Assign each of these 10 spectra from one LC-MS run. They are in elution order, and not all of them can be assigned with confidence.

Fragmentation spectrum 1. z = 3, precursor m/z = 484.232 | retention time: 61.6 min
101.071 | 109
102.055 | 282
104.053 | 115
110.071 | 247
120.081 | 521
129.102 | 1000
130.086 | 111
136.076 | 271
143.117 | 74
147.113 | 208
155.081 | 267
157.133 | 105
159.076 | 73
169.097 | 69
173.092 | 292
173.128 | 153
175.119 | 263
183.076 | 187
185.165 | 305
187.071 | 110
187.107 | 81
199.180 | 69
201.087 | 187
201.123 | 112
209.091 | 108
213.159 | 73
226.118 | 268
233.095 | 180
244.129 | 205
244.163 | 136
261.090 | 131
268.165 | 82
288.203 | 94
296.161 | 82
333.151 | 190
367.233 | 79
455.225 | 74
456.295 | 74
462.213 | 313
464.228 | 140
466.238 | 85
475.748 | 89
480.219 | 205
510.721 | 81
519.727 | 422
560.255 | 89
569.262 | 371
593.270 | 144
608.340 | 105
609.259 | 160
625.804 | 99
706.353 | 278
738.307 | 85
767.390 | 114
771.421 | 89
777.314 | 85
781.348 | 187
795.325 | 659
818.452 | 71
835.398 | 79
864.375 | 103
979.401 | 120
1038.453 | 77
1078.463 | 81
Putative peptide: EALVDQAEEFSGR
Chance of being right: 0.99
Monoisotopic mass: 1449.6736 Da; Cleavages seen: 6 of 12; Observed mass: 1449.674 Da; Order not shown by the fragments: E1-A2, Q6-E9, F10-G12
Peak labels: y1 = 175.119; y4 = 466.238; y8^2 = 462.213; y9 = 1038.453; y9^2 = 519.727; y10^2 = 569.262; y11^2 = 625.804; b2 = 201.087; y9-H2O^2 = 510.721; y10-H2O^2 = 560.255; b2-H2O = 183.076; b3-H2O = 296.161; a1 = 102.055; a2 = 173.092; imm Q = 101.071; imm F = 120.081

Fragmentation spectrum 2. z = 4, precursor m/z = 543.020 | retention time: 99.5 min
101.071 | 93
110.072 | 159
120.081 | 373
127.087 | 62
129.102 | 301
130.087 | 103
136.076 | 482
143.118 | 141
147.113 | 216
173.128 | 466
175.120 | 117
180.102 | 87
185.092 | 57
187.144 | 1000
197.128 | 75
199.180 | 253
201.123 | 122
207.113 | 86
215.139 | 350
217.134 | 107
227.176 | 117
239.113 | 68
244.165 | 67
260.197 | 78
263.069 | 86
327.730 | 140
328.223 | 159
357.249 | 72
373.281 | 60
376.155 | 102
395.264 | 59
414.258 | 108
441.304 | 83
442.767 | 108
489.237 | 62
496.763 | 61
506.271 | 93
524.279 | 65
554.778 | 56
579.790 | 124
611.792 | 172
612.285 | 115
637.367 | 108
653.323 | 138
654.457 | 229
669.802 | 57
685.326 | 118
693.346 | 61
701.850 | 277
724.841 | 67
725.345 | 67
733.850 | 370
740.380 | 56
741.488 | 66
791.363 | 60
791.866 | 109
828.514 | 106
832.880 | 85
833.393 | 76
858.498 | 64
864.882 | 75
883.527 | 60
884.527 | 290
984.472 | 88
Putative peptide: TIILM[+15.9949]DPFDDDLM[+15.9949]KRGEK
Chance of being right: 0.99
Monoisotopic mass: 2168.0493 Da; Cleavages seen: 9 of 17; Observed mass: 2168.051 Da; Order not shown by the fragments: T1-I2, D11-E17
Peak labels: y1 = 147.113; y8^2 = 496.763; y10^2 = 611.792; y11^2 = 685.326; y12^2 = 733.850; y13^2 = 791.363; y14^2 = 864.882; b2 = 215.139; b3 = 328.223; b4 = 441.304; y1-H2O = 129.102; y1-NH3 = 130.087; y10-CH4SO^2 = 579.790; y11-CH4SO^2 = 653.323; y12-CH4SO^2 = 701.850; y12-H2O^2 = 724.841; y14-CH4SO^2 = 832.880; b2-H2O = 197.128; a2 = 187.144; int. LM[+15.9949]D = 376.155; int. ILM[+15.9949]D = 489.237; imm F = 120.081; y12-H2O^2+i = 725.345; y13^2+i = 791.866

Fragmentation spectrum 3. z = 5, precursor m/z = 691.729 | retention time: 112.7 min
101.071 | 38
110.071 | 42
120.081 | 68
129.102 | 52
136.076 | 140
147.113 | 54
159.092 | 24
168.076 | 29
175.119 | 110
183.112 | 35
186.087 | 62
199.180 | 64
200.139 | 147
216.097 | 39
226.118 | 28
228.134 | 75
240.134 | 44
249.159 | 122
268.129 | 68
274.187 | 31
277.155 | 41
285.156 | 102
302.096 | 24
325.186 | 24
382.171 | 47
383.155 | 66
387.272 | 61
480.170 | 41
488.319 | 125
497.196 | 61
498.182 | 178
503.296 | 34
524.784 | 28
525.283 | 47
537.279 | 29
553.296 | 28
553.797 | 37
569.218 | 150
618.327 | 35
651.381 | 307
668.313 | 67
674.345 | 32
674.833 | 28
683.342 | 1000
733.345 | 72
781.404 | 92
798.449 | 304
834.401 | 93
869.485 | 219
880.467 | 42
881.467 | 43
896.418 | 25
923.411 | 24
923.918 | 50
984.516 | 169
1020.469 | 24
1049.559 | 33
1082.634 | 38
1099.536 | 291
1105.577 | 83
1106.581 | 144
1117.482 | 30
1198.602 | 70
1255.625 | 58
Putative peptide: NLSQILSDREEIAHHM[+15.9949]QSTLDDATDDWGIK
Chance of being right: 0.60
Observed mass: 3453.609 Da
Peak labels: y1 = 147.113; y4 = 503.296; y5 = 618.327; y6 = 733.345; y7 = 834.401; y9 = 1020.469; b2 = 228.134; y1-H2O = 129.102; y10-H2O = 1117.482; b6-H2O = 651.381; a2 = 200.139; imm Q = 101.071; imm H = 110.071; imm W = 159.092
Probable second peptide in the scan: YLGPAVLMQAYR, 2+, precursor 691.37. Ions: y1 = 175.119; b2 = 277.155; y4 = 537.279; y6 = 781.404; y7 = 880.467; y10 = 1105.577

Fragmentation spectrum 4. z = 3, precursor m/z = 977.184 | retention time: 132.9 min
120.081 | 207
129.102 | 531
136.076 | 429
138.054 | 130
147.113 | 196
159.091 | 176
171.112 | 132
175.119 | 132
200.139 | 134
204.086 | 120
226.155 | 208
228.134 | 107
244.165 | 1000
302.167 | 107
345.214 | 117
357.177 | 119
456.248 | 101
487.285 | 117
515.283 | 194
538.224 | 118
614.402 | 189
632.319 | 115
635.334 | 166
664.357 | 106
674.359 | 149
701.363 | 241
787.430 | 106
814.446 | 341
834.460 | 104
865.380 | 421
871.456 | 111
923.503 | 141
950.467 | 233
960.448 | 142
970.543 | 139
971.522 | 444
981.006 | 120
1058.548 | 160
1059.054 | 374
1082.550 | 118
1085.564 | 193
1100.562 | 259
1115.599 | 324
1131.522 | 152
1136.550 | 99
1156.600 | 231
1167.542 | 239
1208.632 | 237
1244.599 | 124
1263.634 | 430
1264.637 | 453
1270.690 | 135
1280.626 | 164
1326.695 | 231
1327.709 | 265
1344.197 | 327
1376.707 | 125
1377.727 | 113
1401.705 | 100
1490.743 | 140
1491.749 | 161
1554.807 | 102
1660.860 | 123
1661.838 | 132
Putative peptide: KGSELWLGVDALGLNIYEQNDRLTPK
Chance of being right: 0.99
Monoisotopic mass: 2928.5345 Da; Cleavages seen: 18 of 25; Observed mass: 2928.530 Da; Order not shown by the fragments: K1-L5, Q19-D21, R22-L23
Peak labels: y1 = 147.113; y2 = 244.165; y3 = 345.214; y5 = 614.402; y8 = 971.522; y9 = 1100.562; y10 = 1263.634; y10^2 = 632.319; y11 = 1376.707; y12 = 1490.743; y14 = 1660.860; y19^2 = 1058.548; b5 = 515.283; b6 = 701.363; b7 = 814.446; b8 = 871.456; b9 = 970.543; b10 = 1085.564; b11 = 1156.600; b12^2 = 635.334; b13 = 1326.695; y1-H2O = 129.102; y2-H2O = 226.155; y9-H2O = 1082.550; a5 = 487.285; int. LG = 171.112; int. LN-CO = 200.139; int. LN = 228.134; int. DALG = 357.177; imm Y = 136.076; imm W = 159.091; y19^2+i = 1059.054; y10+i = 1264.637; b13+i = 1327.709; y12+i = 1491.749

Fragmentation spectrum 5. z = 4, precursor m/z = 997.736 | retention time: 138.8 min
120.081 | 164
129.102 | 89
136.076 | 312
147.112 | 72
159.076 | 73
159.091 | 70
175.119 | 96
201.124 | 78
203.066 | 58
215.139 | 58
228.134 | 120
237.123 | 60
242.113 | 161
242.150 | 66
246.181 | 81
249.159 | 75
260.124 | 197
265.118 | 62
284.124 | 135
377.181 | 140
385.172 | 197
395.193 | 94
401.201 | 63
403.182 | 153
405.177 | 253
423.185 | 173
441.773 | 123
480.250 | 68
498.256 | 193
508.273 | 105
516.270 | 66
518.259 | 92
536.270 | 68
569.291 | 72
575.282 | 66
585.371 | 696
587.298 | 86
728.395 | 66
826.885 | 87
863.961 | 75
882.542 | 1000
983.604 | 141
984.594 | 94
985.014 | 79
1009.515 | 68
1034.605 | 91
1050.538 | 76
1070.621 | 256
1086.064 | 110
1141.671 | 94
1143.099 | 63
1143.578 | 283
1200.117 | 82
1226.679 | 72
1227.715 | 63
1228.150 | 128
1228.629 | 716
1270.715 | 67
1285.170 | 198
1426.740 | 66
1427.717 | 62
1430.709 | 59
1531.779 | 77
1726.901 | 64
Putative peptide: DSVTLADGPMLSLQSVTFDSAGTYTC[+57.0215]EASTPTVPLLSR
Chance of being right: 0.90
Monoisotopic mass: 3986.9129 Da; Cleavages seen: 11 of 37; Observed mass: 3986.915 Da; Order not shown by the fragments: D1-S2, V3-T4, D7-Y24, T25-C26, S29-T30, P31-V33, P34-S37
Peak labels: y1 = 175.119; y5 = 585.371; y8 = 882.542; y8^2 = 441.773; y10 = 1070.621; y11 = 1141.671; y12 = 1270.715; y14 = 1531.779; b2 = 203.066; b4 = 403.182; b5 = 516.270; b6 = 587.298; b3-H2O = 284.124; b4-H2O = 385.172; b5-H2O = 498.256; b6-H2O = 569.291; int. VT = 201.124; int. TL = 215.139; int. TY-CO = 237.123; int. LQ = 242.150; int. TY = 265.118; int. TLAD = 401.201; imm F = 120.081; imm Y = 136.076
Probable second peptide in the scan: TGTYIGIDAMLEGLEAEGKVDVYGYVVK, 3+, precursor 997.51. Ions: y1 = 147.112; b2 = 159.076; y2 = 246.181; b3 = 260.124; b4 = 423.185; b5 = 536.270; y6 = 728.395; y11 = 1226.679

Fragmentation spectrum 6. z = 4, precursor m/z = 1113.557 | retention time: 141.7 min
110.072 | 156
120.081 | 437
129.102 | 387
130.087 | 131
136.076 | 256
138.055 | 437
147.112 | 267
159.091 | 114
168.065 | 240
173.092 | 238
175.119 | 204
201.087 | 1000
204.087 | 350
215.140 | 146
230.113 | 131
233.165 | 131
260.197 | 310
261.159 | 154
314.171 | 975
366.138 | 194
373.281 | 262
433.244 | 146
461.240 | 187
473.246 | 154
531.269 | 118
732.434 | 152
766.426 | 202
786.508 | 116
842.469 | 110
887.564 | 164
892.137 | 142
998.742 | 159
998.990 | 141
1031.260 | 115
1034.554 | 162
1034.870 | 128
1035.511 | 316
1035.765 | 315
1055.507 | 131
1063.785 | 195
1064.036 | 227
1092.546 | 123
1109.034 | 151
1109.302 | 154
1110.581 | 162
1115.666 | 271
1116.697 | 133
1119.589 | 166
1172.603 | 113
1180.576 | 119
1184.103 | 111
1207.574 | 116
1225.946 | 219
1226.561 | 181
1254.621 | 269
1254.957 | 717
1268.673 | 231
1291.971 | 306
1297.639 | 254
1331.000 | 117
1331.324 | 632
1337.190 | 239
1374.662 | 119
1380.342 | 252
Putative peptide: AELFTQSC[+57.0215]ADLDKWLHGLESQIQSDDYGKDLTSVNILLK
Chance of being right: 0.90
Monoisotopic mass: 4450.2002 Da; Cleavages seen: 11 of 38; Observed mass: 4450.199 Da; Order not shown by the fragments: A1-E2, T5-Q6, S7-L15, H16-K29, D30-L31, S33-I36
Peak labels: y1 = 147.112; y2 = 260.197; y3 = 373.281; y7 = 786.508; y8 = 887.564; y10 = 1115.666; y24^2 = 1337.190; y33^3 = 1254.621; y35^3 = 1331.000; b2 = 201.087; b3 = 314.171; b4 = 461.240; y1-H2O = 129.102; y1-NH3 = 130.087; y20-NH3^2 = 1110.581; a2 = 173.092; a4 = 433.244; parent-NH3^4 = 1109.302; int. LT = 215.140; int. TQ = 230.113; int. LF-CO = 233.165; int. LF = 261.159; imm H = 110.072; imm F = 120.081; imm Y = 136.076; imm W = 159.091; y33^3+i = 1254.957

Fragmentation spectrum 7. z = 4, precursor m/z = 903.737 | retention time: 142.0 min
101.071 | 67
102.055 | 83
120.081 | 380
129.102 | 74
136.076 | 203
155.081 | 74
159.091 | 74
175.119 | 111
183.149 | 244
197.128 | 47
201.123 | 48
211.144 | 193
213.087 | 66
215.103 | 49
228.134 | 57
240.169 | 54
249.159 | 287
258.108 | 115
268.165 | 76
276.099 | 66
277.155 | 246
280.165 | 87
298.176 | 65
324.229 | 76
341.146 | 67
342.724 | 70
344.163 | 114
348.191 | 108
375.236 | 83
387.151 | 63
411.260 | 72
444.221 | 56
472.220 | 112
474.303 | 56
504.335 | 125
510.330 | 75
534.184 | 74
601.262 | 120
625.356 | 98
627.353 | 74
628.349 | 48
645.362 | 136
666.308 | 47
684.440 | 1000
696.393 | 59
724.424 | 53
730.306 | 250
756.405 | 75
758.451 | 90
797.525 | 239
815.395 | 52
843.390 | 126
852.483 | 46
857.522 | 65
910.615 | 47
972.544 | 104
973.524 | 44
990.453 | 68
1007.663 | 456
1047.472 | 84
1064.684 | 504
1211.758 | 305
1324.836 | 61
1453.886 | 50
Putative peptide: YIAPTVLVDVQETEPVM[+15.9949]QEEIFGPILPLVTVR
Chance of being right: 0.99
Monoisotopic mass: 3610.9208 Da; Cleavages seen: 17 of 31; Observed mass: 3610.919 Da; Order not shown by the fragments: Y1-I2, P4-V6, V10-E19, P27-L28, T30-V31
Peak labels: y1 = 175.119; y3 = 375.236; y4 = 474.303; y6 = 684.440; y6^2 = 342.724; y7 = 797.525; y8 = 910.615; y9 = 1007.663; y9^2 = 504.335; y10 = 1064.684; y11 = 1211.758; y12 = 1324.836; y13 = 1453.886; b2 = 277.155; b3 = 348.191; b6 = 645.362; b7 = 758.451; b8 = 857.522; b9 = 972.544; b6-H2O = 627.353; a2 = 249.159; int. GP = 155.081; int. PI-CO = 183.149; int. PV = 197.128; int. TV = 201.123; int. PI = 211.144; int. VD = 215.103; int. VQ = 228.134; int. QE = 258.108; int. GPI = 268.165; int. PTV-H2O = 280.165; int. PTV = 298.176; int. PIL = 324.229; int. PVM[+15.9949] = 344.163; int. QEE = 387.151; int. PTVL = 411.260; int. PVM[+15.9949]Q = 472.220; int. PTVLV = 510.330; int. M[+15.9949]QEE = 534.184; int. PVM[+15.9949]QE = 601.262; int. PTVLVD = 625.356; int. PVM[+15.9949]QEE = 730.306; imm Q = 101.071; imm E = 102.055; imm F = 120.081; imm Y = 136.076

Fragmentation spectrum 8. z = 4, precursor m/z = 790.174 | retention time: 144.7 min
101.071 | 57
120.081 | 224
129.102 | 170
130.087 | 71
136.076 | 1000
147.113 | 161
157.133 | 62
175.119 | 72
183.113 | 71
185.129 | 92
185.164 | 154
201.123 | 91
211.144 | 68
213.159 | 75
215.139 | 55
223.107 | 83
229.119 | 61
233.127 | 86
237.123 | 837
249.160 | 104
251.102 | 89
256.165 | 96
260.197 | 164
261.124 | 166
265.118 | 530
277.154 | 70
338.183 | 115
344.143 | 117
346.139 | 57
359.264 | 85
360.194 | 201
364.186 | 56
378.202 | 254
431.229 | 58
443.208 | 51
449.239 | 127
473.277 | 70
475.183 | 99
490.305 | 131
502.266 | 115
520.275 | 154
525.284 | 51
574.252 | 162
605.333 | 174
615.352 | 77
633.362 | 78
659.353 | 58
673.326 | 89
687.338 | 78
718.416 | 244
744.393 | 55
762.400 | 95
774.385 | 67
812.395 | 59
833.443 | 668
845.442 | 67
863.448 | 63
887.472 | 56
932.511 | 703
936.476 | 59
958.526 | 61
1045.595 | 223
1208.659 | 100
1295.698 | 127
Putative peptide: TYLAALETLDNGKPYVISYLVDLDMVLK
Chance of being right: 0.99
Monoisotopic mass: 3156.6668 Da; Cleavages seen: 19 of 27; Observed mass: 3156.667 Da; Order not shown by the fragments: T1-Y2, L9-P14, Y15-I17
Peak labels: y1 = 147.113; y2 = 260.197; y3 = 359.264; y4 = 490.305; y5 = 605.333; y6 = 718.416; y7 = 833.443; y8 = 932.511; y9 = 1045.595; y10 = 1208.659; y11 = 1295.698; b2 = 265.118; b3 = 378.202; b4 = 449.239; b5 = 520.275; b6 = 633.362; b7 = 762.400; b8 = 863.448; b14^2 = 744.393; y1-H2O = 129.102; y1-NH3 = 130.087; y4-NH3 = 473.277; b3-H2O = 360.194; b4-H2O = 431.229; b5-H2O = 502.266; b6-H2O = 615.352; b8-H2O = 845.442; b9-H2O = 958.526; a2 = 237.123; int. LA-CO = 157.133; int. IS-H2O = 183.113; int. LA = 185.129; int. VI-CO = 185.164; int. IS = 201.123; int. VI = 213.159; int. TL = 215.139; int. SY-CO = 223.107; int. LD = 229.119; int. PY-CO = 233.127; int. YL-CO = 249.160; int. SY = 251.102; int. LAA = 256.165; int. PY = 261.124; int. YL = 277.154; int. DLD = 344.143; int. ISY = 364.186; int. DLDM = 475.183; imm Y = 136.076

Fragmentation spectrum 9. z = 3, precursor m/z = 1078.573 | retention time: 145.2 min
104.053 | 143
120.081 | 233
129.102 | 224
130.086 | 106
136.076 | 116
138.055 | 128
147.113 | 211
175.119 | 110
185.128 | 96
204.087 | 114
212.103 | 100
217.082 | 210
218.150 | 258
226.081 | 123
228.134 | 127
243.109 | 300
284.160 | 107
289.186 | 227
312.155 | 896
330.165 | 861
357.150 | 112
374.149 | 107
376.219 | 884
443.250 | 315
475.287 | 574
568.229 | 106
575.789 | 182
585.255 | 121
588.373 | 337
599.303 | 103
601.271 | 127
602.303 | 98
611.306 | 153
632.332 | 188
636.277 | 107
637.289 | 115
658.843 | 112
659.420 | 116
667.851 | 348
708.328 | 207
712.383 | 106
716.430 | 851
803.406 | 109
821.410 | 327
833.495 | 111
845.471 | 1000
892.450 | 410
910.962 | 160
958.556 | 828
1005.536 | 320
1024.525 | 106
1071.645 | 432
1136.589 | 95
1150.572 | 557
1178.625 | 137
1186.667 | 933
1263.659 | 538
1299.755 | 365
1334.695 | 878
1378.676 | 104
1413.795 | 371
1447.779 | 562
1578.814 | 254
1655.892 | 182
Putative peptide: DTLLPVSHSEALALMNQNLDLLEGAIVSAAK
Chance of being right: 0.99
Monoisotopic mass: 3232.7013 Da; Cleavages seen: 21 of 30; Observed mass: 3232.697 Da; Order not shown by the fragments: D1-T2, P5-A11, N16-Q17, G24-A25
Peak labels: y1 = 147.113; y2 = 218.150; y3 = 289.186; y4 = 376.219; y5 = 475.287; y6 = 588.373; y8 = 716.430; y9 = 845.471; y10 = 958.556; y11 = 1071.645; y12 = 1186.667; y13 = 1299.755; y14 = 1413.795; y16 = 1655.892; b2 = 217.082; b3 = 330.165; b4 = 443.250; b11 = 1150.572; b11^2 = 575.789; b12 = 1263.659; b12^2 = 632.332; b13 = 1334.695; b13^2 = 667.851; b14 = 1447.779; b15 = 1578.814; b17^2 = 910.962; b19^2 = 1024.525; y1-H2O = 129.102; y1-NH3 = 130.086; b3-H2O = 312.155; b13-H2O^2 = 658.843; int. AL = 185.128; int. NL = 228.134; int. NQ = 243.109; int. PVS = 284.160; int. NQN = 357.150; int. MNQ = 374.149; int. PVSHSE = 637.289; imm M = 104.053

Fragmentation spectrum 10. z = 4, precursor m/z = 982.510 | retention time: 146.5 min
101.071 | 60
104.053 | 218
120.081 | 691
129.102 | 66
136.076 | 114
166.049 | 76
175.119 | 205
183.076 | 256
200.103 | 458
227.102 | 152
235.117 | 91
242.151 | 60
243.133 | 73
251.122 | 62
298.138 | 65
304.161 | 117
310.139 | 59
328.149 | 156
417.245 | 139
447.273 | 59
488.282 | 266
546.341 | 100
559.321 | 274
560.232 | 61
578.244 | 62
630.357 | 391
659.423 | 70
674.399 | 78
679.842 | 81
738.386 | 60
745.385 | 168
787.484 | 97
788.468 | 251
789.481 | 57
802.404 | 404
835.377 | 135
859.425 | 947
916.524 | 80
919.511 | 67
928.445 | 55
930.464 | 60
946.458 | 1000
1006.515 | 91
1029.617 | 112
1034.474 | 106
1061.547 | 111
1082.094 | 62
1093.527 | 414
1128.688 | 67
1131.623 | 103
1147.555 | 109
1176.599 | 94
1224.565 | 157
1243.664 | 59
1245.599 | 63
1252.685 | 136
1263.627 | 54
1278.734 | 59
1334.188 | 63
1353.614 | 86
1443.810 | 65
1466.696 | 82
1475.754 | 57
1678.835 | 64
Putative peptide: AQPETSYSGLLIDSLVLQPHVLVLEMFSGGDAAALER
Chance of being right: 0.99
Monoisotopic mass: 3926.0136 Da; Cleavages seen: 20 of 36; Observed mass: 3926.011 Da; Order not shown by the fragments: A1-Q2, P3-L10, D13-Q18, P19-V21, L22-V23
Peak labels: y1 = 175.119; y2 = 304.161; y3 = 417.245; y4 = 488.282; y5 = 559.321; y6 = 630.357; y7 = 745.385; y8 = 802.404; y9 = 859.425; y10 = 946.458; y11 = 1093.527; y12 = 1224.565; y13 = 1353.614; y14 = 1466.696; y16 = 1678.835; y19^2 = 1006.515; y25^2 = 1334.188; b2 = 200.103; b10 = 1034.474; b11 = 1147.555; y10-H2O = 928.445; y20-H2O^2 = 1061.547; b2-NH3 = 183.076; int. PE = 227.102; int. PH = 235.117; int. LQ = 242.151; int. LE = 243.133; int. PET-H2O = 310.139; int. PET = 328.149; int. PHVL = 447.273; int. PHVLV = 546.341; int. PETSY = 578.244; int. PHVLVL = 659.423; imm Q = 101.071; imm M = 104.053; imm F = 120.081; imm Y = 136.076

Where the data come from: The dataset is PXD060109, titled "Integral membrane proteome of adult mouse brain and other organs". Sample organism: Mus musculus. Conditions of this sample: genotype: wild type; material: lung; extract: integral membrane fraction (carbonate-extracted); time: adult. enzyme=trypsin.